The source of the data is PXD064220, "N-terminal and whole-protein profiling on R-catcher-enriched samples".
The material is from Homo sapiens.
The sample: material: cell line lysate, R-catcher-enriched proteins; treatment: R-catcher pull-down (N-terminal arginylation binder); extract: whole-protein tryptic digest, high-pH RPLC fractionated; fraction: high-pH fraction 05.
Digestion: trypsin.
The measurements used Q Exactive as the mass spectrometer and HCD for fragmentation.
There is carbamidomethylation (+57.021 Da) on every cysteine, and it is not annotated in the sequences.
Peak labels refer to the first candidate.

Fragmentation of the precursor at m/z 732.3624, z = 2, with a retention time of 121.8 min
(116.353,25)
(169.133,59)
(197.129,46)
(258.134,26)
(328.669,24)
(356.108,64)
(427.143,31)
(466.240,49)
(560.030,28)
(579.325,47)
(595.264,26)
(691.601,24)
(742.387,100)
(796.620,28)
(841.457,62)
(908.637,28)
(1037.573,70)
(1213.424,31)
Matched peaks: 466.240: y4; 579.325: y5 +L; 742.387: y6 +Y; 841.457: y7 +V; 1037.573: y9 +PV; 356.108: b3 +(-17.03)-QED; 427.143: b4 +A; 169.133: internal PV-CO; 197.129: internal PV
Matches:
- (-17.03)-QEDAPVVYLGSFR (prob. 0.99)
Modifications: cyclisation to pyroglutamate on the N-terminus
Chemical formula: C67H98N16O21
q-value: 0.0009
Species: Homo sapiens